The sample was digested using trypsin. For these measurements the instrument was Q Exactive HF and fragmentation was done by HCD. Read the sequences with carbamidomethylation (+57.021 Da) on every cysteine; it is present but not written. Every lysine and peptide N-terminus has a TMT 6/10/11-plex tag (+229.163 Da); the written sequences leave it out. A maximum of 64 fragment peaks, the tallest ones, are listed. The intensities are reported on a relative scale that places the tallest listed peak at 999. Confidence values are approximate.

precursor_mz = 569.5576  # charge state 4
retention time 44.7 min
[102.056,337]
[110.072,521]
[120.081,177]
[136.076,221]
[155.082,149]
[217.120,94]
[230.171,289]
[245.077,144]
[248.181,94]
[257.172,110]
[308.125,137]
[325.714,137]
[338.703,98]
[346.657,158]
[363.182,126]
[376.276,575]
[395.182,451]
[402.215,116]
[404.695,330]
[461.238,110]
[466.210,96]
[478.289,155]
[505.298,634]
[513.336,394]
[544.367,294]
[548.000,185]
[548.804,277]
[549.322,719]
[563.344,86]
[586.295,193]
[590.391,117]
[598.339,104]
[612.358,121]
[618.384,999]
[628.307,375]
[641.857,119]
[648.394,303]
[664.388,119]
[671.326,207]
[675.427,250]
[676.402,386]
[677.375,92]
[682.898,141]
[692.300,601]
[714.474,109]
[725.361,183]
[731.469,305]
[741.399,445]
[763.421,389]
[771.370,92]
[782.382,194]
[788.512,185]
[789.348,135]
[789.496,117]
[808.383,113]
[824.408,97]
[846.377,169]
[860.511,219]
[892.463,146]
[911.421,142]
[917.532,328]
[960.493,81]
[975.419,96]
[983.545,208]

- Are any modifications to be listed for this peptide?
  Nope.

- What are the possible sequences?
  TFAVDETSVSGYIYHK (almost certain)

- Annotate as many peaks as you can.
  imm E 102.056
imm H 110.072
imm F 120.081
imm Y 136.076
whole tag 230.171
y2 2+ 257.172
internal-SGY 308.125
y3 2+ 338.703
y1 376.276
b2 478.289
y2 513.336
y7 2+ 548.804
b3 549.322
y8 2+ 598.339
y9 2+ 641.857
b4 648.394
y3 676.402
b5 763.421
b6 892.463
Probably co-isolated: FQLLEGPPESM(ox)GR (3+), giving y4 466.210, b2 505.298, b3 618.384, y6 692.300, b4 731.469, y8 846.377, b5 860.511, b6 917.532, y9 975.419